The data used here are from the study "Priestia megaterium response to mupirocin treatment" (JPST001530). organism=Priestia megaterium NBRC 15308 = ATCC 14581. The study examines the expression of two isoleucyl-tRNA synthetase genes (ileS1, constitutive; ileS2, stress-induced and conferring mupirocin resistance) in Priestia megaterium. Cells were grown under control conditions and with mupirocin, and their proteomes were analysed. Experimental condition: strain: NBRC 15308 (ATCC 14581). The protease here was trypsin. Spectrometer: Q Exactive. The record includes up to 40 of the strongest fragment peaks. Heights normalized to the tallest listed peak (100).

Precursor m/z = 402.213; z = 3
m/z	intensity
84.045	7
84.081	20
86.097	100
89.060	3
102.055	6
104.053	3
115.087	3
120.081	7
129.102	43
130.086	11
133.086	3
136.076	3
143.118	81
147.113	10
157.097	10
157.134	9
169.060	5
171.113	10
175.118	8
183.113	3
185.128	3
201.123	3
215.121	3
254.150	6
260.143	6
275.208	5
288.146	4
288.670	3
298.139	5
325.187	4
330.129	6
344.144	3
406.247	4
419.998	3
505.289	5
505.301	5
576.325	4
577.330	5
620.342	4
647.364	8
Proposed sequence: GLEGLDDVMKK 99%
Mods: none
Molecular formula: C51H89N13O18S
Share of listed intensity explained: 74%
Backbone bonds with an ion: 5 of 10
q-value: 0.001
Protein match: UDP-N-acetylglucosamine 2-epimerase (non-hydrolyzing) (BG04_2152, A0A0B6ABK2)
Precursor neutral mass: 1203.617 Da
Order not fixed by the main ion series: G1-L2, E3-D6, D7-V8
Annotation: Imm-E-H2O = 84.045; Imm-K-NH3 = 84.081; Imm-L/I = 86.097; Imm-E = 102.055; Imm-M = 104.053; y1-H2O = 129.102; y1-NH3 = 130.086; a2 = 143.118; y1 = 147.113; b2 = 171.113; int(MK) = 260.143; y2 = 275.208; int(DDV) = 330.129; int(LDD) = 344.144; y3 = 406.247; y5 = 620.342